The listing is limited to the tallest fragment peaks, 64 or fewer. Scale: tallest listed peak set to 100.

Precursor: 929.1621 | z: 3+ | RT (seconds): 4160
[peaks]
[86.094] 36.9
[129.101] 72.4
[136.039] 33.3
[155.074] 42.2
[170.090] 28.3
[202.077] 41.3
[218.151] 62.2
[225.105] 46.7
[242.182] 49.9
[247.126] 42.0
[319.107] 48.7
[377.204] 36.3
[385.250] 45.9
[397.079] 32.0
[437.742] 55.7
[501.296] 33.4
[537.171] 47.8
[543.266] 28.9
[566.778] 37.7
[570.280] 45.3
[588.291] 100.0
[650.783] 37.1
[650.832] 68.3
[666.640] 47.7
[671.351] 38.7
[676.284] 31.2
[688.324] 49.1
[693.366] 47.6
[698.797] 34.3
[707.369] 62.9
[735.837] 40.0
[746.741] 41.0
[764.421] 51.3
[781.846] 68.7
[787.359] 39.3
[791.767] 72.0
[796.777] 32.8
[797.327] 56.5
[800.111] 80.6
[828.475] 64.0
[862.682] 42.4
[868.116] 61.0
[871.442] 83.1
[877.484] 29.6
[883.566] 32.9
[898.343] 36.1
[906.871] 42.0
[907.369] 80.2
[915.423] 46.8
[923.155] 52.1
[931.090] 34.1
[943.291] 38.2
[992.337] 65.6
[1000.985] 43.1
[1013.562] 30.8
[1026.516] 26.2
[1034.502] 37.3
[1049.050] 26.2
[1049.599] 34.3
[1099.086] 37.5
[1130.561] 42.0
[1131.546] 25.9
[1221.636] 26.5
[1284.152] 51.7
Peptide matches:
* ALNDHHVLLEGTLLKPNMVTPGSEAK with an M+1 precursor - 0.55
* ALNDHHVLLEGTLLKPN[Deamidated]MVTPGSEAK - 0.05
Either deamidation, or the instrument picked a heavier isotope.
Interpreted peaks, taking the likeliest candidate:
86.094	Imm-L/I
129.101	y1-H2O
218.151	y2
570.280	y6-H2O
588.291	y6
650.832	b12²⁺
688.324	b6
707.369	b13²⁺
923.155	prec-NH3³⁺
1013.562	b9
1099.086	b20²⁺
1130.561	y11
1284.152	b24²⁺

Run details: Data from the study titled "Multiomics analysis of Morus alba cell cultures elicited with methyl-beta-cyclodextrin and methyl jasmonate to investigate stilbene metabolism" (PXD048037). The origin of the sample is Morus alba. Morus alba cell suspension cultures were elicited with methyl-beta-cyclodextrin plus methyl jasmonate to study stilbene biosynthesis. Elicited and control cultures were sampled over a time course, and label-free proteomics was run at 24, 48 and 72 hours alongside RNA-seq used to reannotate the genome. Sample conditions: material: suspension culture cells; extract: total protein, phenol extraction, tryptic digest. The enzyme used for digestion was trypsin. Data were collected with CID fragmentation on 6550 iFunnel Q-TOF LC/MS.